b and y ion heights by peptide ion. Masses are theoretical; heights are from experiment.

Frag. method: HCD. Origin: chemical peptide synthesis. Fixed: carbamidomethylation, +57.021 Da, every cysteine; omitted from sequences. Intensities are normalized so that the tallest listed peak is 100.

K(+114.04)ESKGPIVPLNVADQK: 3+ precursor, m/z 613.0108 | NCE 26
147.113 1 y(1)
275.171 8 y(2)
371.198 4 b(6)²⁺
372.188 5 b(2)
390.198 2 y(3)
427.740 25 b(7)²⁺
442.745 100 y(8)²⁺
461.235 7 y(4)
477.274 54 b(8)²⁺
492.280 9 y(9)²⁺
525.801 8 b(9)²⁺
560.304 4 y(5)
582.343 7 b(10)²⁺
587.315 2 b(4)
639.364 3 b(11)²⁺
644.336 2 b(5)
674.347 15 y(6)
688.898 2 b(12)²⁺
733.422 3 y(14)²⁺
781.930 2 b(14)²⁺
787.431 7 y(7)
854.473 16 b(7)
884.484 70 y(8)
953.541 35 b(8)
983.552 3 y(9)

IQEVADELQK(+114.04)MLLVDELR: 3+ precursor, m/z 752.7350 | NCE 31
175.119 13 y(1)
242.150 85 b(2)
288.203 18 y(2)
371.193 46 b(3)
417.246 21 y(3)
470.261 9 b(4)
532.273 56 y(4)
541.298 4 b(5)
615.847 14 y(9)²⁺
631.341 72 y(5)
634.828 7 b(10)²⁺
656.325 6 b(6)
679.877 10 y(10)²⁺
736.419 9 y(11)²⁺
744.425 100 y(6)
785.368 17 b(7)
800.940 6 y(12)²⁺
857.509 66 y(7)
893.972 26 y(14)²⁺
898.452 7 b(8)
943.506 18 y(15)²⁺
988.550 59 y(8)
1008.028 32 y(16)²⁺
1026.510 5 b(9)
1072.057 4 y(17)²⁺
1230.688 22 y(9)
1358.746 19 y(10)
1471.830 4 y(11)

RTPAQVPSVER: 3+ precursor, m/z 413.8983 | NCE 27
175.119 6 y(1)
178.108 4 b(3)²⁺
213.627 4 b(4)²⁺
258.156 2 b(2)
277.656 8 b(5)²⁺
294.161 36 y(5)²⁺
304.162 1 y(2)
403.230 4 y(3)
426.246 24 b(4)
490.262 17 y(4)
554.305 74 b(5)
587.315 100 y(5)
653.373 13 b(6)
686.383 5 y(6)

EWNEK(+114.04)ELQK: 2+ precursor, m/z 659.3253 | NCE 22
147.113 42 y(1)
275.171 23 y(2)
316.129 30 b(2)
388.255 26 y(3)
430.172 10 b(3)
501.764 33 y(7)²⁺
517.298 34 y(4)
594.804 27 y(8)²⁺
759.436 52 y(5)
801.353 10 b(5)
888.479 41 y(6)
930.395 10 b(6)
1002.521 100 y(7)
1043.479 10 b(7)
1171.538 20 b(8)

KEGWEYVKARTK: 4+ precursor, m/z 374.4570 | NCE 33
147.113 7 y(1)
234.826 1 y(6)³⁺
238.153 6 y(4)²⁺
248.160 4 y(2)
258.145 7 b(2)
289.180 7 y(7)³⁺
302.200 34 y(5)²⁺
315.166 6 b(3)
332.194 5 y(8)³⁺
351.735 32 y(6)²⁺
404.262 8 y(3)
433.266 26 y(7)²⁺
450.238 2 b(11)³⁺
475.299 100 y(4)
497.788 16 y(8)²⁺
501.246 12 b(4)
590.827 2 y(9)²⁺
603.394 91 y(5)
619.338 3 y(10)²⁺
630.288 7 b(5)
702.462 22 y(6)
865.525 3 y(7)
994.568 1 y(8)

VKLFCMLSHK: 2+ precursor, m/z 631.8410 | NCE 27
147.113 12 y(1)
228.171 40 b(2)
284.172 13 y(2)
341.255 18 b(3)
371.204 12 y(3)
461.717 1 y(7)²⁺
484.288 4 y(4)
488.323 5 b(4)
518.259 14 y(8)²⁺
558.788 5 b(9)²⁺
582.307 44 y(9)²⁺
615.328 8 y(5)
648.354 2 b(5)
775.359 23 y(6)
779.394 3 b(6)
892.478 6 b(7)
922.427 54 y(7)
979.510 6 b(8)
1035.511 100 y(8)
1116.569 7 b(9)
1163.606 2 y(9)

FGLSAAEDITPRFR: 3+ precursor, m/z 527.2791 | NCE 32
175.119 4 y(1)
205.097 17 b(2)
318.181 2 b(3)
338.698 1 y(5)²⁺
395.240 19 y(6)²⁺
405.213 2 b(4)
452.754 6 y(7)²⁺
517.275 7 y(8)²⁺
552.793 24 y(9)²⁺
575.341 4 y(4)
588.312 37 y(10)²⁺
631.828 100 y(11)²⁺
676.389 3 y(5)
688.370 28 y(12)²⁺
716.881 53 y(13)²⁺
789.473 1 y(6)